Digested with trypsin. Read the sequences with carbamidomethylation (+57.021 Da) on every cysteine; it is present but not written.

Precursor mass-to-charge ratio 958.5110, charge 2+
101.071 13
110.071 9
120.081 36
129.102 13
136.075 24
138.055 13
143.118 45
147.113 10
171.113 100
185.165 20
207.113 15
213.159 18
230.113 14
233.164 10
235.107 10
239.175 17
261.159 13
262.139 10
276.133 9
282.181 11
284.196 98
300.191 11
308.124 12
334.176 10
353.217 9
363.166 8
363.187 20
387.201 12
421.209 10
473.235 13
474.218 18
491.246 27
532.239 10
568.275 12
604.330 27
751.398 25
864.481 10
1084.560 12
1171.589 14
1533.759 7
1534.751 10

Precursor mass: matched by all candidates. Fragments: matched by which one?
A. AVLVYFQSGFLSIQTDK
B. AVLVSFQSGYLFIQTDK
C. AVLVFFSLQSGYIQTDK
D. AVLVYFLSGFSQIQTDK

Candidate B, AVLVSFQSGYLFIQTDK.

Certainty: 0.99
Peak assignments:
  101.071 imm. Q
  120.081 imm. F
  129.102 y1-H2O
  136.075 imm. Y
  143.118 a2
  147.113 y1
  171.113 b2
  185.165 VL-CO internal
  207.113 SF-CO internal
  213.159 VL internal
  230.113 QT internal
  233.164 LF-CO internal
  235.107 SF internal
  261.159 LF internal
  262.139 y2
  276.133 FQ internal
  282.181 LVS-H2O internal
  284.196 b3
  300.191 LVS internal
  308.124 SGY internal
  334.176 VSF internal
  363.166 SFQ internal
  363.187 y3
  421.209 SGYL internal
  473.235 y4-H2O
  474.218 y4-NH3
  491.246 y4
  604.330 y5
  751.398 y6
  864.481 y7
  1084.560 y9
  1171.589 y10
  1533.759 y13
  1534.751 y13 13C